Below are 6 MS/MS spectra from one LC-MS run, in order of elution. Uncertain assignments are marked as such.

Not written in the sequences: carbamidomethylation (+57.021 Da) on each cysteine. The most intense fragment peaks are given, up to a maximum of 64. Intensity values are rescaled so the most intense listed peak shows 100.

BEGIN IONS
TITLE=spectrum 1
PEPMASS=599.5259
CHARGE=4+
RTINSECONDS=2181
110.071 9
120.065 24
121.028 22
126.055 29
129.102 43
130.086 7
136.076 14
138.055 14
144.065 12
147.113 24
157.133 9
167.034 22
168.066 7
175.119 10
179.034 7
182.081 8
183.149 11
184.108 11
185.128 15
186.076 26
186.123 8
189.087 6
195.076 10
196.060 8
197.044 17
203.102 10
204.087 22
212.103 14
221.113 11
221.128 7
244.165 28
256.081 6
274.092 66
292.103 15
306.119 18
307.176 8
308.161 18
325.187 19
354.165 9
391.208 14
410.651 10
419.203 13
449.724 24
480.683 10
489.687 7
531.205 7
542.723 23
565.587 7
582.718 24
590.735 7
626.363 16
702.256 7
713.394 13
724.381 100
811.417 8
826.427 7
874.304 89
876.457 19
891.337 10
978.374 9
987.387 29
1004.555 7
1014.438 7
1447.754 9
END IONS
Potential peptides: {"GKEEKYSPSPLGR plus O-linked sugar of composition HexNAc1Hex1NeuAc2 (+947.323 Da), site not determined": 0.90}
Peaks accounted for: {"y1+": 175.12, "y6+": 626.36, "y7+": 713.39, "y8+": 876.46, "y9+": 1004.56, "b2+": 186.12, "HexNAc fragment oxonium": 138.06, "HexNAc fragment oxonium": 144.07, "HexNAc-2H2O oxonium": 168.07, "HexNAc-H2O oxonium": 186.08, "HexNAc oxonium": 204.09, "NeuAc-H2O oxonium": 274.09, "NeuAc oxonium": 292.10, "Y0++": 724.38, "Y0+": 1447.75, "imm Y": 136.08}

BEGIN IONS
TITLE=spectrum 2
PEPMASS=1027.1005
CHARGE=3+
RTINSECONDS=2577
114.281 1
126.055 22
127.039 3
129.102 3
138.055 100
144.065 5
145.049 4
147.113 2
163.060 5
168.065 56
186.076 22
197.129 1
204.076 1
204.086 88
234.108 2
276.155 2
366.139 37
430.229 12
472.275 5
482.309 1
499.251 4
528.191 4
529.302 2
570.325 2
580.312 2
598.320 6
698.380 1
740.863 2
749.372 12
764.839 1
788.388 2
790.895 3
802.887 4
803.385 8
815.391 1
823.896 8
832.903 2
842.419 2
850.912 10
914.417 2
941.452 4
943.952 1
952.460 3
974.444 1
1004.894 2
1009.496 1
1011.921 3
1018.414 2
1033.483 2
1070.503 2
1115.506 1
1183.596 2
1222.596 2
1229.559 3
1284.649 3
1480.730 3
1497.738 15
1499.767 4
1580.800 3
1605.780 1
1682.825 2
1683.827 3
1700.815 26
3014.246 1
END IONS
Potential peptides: {"N(+1581.56)VTLEHSNMPVEK": 0.90}
Modified residues: an N-glycan of composition HexNAc3Hex6 on N1; Molecular formula: C123H203N21O67S; Backbone bonds with an ion: 7 of 12
Peaks accounted for: {"y1+": 147.11, "y2+": 276.16, "y4+": 472.28, "y8+": 941.45, "y9+": 1070.50, "y10+": 1183.60, "y11+": 1284.65, "b11+": 1222.60, "y1-H2O+": 129.10, "HexNAc fragment oxonium": 138.06, "HexNAc fragment oxonium": 144.07, "HexNAc-2H2O oxonium": 168.07, "HexNAc-H2O oxonium": 186.08, "HexNAc oxonium": 204.09, "HexHexNAc oxonium": 366.14, "Hex2HexNAc oxonium": 528.19, "Y0++": 749.37, "Y1++": 850.91, "Y2++": 952.46, "Y3++": 1033.48, "Y0+": 1497.74, "Y1+": 1700.82, "internal-PV": 197.13}

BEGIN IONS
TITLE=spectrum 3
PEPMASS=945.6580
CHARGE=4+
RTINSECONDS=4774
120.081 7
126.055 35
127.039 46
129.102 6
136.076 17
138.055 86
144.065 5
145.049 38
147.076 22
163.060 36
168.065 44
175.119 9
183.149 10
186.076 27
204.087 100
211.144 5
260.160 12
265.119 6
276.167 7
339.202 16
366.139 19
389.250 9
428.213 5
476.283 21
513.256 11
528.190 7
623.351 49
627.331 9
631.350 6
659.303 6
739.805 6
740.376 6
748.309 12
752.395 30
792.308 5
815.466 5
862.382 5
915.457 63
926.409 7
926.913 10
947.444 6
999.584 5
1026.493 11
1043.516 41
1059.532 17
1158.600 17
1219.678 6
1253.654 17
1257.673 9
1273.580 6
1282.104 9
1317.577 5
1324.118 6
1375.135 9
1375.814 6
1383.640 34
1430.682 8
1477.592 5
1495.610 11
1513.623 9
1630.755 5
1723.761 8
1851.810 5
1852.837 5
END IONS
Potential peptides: {"LDCHHEN(+1216.42)TTTTPIQYEFSLTR": 0.90}
Modified residues: an N-glycan of composition HexNAc2Hex5 on N7; Molecular formula: C156H243N33O73S; Backbone bonds with an ion: 10 of 20
Peaks accounted for: {"y1+": 175.12, "y2+": 276.17, "y3+": 389.25, "y4+": 476.28, "y5+": 623.35, "y6+": 752.40, "y7+": 915.46, "y8+": 1043.52, "y10+": 1253.65, "y10++": 627.33, "b6+": 792.31, "y8-NH3+": 1026.49, "y8-H2O++": 513.26, "HexNAc fragment oxonium": 138.06, "HexNAc fragment oxonium": 144.07, "HexNAc-2H2O oxonium": 168.07, "HexNAc-H2O oxonium": 186.08, "HexNAc oxonium": 204.09, "HexHexNAc oxonium": 366.14, "Hex2HexNAc oxonium": 528.19, "Y0++": 1282.10, "Y1++": 1383.64, "internal-PI-CO": 183.15, "internal-PI": 211.14, "internal-PIQ": 339.20, "imm F": 120.08, "imm Y": 136.08}

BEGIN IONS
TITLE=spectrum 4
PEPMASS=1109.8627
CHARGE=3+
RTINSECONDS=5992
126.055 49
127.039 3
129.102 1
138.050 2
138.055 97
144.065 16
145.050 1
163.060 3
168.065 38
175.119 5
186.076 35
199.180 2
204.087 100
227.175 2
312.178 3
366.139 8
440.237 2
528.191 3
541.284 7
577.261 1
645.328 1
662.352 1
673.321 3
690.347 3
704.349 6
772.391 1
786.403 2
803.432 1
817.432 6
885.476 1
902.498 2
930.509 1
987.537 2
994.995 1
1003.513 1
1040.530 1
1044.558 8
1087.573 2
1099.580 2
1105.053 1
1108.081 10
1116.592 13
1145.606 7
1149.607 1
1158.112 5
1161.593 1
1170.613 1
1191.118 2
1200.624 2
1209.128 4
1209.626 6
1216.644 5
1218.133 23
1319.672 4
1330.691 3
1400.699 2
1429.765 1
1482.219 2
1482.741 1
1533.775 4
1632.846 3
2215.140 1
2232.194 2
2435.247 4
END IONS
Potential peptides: {"LLEGNYLVN(+1095.40)ATGGILYTQHR": 0.90}
Modified residues: an N-glycan of composition HexNAc3Hex3 on N9; Molecular formula: C142H227N31O60; Backbone bonds with an ion: 15 of 19
Peaks accounted for: {"y1+": 175.12, "y2+": 312.18, "y3+": 440.24, "y4+": 541.28, "y5+": 704.35, "y6+": 817.43, "y7+": 930.51, "y8+": 987.54, "y9+": 1044.56, "y10+": 1145.61, "y11+": 1216.64, "y12+": 1330.69, "y13+": 1429.77, "y18++": 1003.51, "b2+": 227.18, "b6+": 690.35, "b7+": 803.43, "b8+": 902.50, "b10+": 1087.57, "y18-NH3++": 995.00, "b6-NH3+": 673.32, "b7-NH3+": 786.40, "b8-NH3+": 885.48, "b11-H2O+": 1170.61, "a2+": 199.18, "a6+": 662.35, "HexNAc fragment oxonium": 138.06, "HexNAc fragment oxonium": 144.07, "HexNAc-2H2O oxonium": 168.07, "HexNAc-H2O oxonium": 186.08, "HexNAc oxonium": 204.09, "HexHexNAc oxonium": 366.14, "Hex2HexNAc oxonium": 528.19, "Y0++": 1116.59, "Y1++": 1218.13, "Y2++": 1319.67, "Y3++": 1400.70, "Y0+": 2232.19, "Y1+": 2435.25}

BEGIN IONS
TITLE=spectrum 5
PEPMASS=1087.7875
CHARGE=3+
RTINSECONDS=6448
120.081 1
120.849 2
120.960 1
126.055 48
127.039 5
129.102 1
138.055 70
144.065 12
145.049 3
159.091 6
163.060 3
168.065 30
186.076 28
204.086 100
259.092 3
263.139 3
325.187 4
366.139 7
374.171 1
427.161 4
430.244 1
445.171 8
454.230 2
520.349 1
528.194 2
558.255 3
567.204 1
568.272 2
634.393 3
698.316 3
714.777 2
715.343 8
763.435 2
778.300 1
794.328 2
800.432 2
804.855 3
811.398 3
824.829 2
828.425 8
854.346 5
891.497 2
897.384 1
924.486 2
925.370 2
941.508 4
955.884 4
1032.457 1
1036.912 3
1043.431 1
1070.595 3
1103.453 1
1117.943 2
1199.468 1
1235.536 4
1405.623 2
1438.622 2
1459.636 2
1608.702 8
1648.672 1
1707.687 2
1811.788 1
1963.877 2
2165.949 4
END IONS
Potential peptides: none found

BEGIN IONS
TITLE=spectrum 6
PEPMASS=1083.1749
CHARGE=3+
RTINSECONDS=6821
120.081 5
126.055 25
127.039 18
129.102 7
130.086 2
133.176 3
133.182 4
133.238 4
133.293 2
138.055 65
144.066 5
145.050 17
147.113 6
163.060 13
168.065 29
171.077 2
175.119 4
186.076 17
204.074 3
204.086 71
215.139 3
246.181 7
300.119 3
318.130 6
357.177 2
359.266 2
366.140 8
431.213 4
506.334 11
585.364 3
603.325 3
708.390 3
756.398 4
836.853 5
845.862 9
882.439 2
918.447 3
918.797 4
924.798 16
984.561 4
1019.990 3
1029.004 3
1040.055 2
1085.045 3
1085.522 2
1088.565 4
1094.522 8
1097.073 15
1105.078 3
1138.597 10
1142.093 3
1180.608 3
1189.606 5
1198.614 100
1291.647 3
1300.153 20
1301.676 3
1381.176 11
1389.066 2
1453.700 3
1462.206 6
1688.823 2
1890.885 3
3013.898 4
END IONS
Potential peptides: {"STEILQDLTDRN(+1054.37)VSDFLVK": 0.90}
Modified residues: an N-glycan of composition HexNAc2Hex4 on N12; Molecular formula: C135H223N27O64; Backbone bonds with an ion: 7 of 18
Peaks accounted for: {"y1+": 147.11, "y2+": 246.18, "y3+": 359.27, "y4+": 506.33, "y6+": 708.39, "b3+": 318.13, "b4+": 431.21, "y1-H2O+": 129.10, "y1-NH3+": 130.09, "b2-H2O+": 171.08, "b3-H2O+": 300.12, "HexNAc fragment oxonium": 138.06, "HexNAc fragment oxonium": 144.07, "HexNAc-2H2O oxonium": 168.07, "HexNAc-H2O oxonium": 186.08, "HexNAc oxonium": 204.09, "HexHexNAc oxonium": 366.14, "Y0++": 1097.07, "Y1++": 1198.61, "Y2++": 1300.15, "Y3++": 1381.18, "Y4++": 1462.21, "internal-LT": 215.14, "internal-LQD": 357.18, "imm F": 120.08}

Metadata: The sample analysed here came from Bos taurus. Sample conditions: material: rod outer segment membranes. Proteolytic enzyme: trypsin. Fragmentation was carried out by HCD, with Orbitrap Exploris 480 as the instrument.